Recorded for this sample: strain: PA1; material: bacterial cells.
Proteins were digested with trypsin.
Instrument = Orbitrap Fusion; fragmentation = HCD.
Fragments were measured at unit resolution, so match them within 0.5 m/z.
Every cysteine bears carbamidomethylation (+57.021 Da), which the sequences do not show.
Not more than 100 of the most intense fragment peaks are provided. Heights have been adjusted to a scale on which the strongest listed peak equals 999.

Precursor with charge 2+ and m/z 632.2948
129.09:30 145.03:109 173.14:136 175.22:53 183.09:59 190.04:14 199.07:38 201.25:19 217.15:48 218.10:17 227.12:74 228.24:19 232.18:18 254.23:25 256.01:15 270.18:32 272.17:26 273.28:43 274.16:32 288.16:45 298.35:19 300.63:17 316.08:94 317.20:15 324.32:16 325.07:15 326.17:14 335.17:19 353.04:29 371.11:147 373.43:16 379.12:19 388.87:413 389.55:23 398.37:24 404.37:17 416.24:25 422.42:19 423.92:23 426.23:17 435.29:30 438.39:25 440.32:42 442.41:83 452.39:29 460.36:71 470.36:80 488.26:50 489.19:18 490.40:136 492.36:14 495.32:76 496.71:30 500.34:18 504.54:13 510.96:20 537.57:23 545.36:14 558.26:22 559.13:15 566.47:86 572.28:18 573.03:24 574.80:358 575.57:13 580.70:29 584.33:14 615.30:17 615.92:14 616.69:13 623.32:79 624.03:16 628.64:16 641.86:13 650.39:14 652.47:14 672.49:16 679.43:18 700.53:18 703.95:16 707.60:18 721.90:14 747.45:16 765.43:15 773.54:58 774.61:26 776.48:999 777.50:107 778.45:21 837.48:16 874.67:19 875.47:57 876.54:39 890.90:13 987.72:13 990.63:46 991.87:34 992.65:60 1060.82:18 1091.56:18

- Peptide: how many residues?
  Peptide length = 11 residues.

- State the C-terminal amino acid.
  R (arginine).

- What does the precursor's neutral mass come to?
  In daltons, 1262.575, from (m/z − 1.00728) × 2.

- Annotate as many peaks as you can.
  173.14 b2
175.22 y1
371.11 b4-H2O
388.87 y6²⁺
438.39 y7²⁺
460.36 a5
470.36 b5-H2O
488.26 b5
489.19 b5 isotope
495.32 y3
566.47 y4
776.48 y6
777.50 y6 isotope
875.47 y7
876.54 y7 isotope
990.63 y8

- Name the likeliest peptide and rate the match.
  TATDVPLACCR (confidence 99%)

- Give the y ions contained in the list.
  y1, y3, y4, y6, y7 and y8.

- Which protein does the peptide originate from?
  Methenyltetrahydrofolate cyclohydrolase (BK022_03810, A0A1S1P9A3), residues 113 to 123 (other genes whose proteins hold it: 2).

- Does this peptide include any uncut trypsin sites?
  The peptide contains none.

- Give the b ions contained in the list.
  b2 and b5.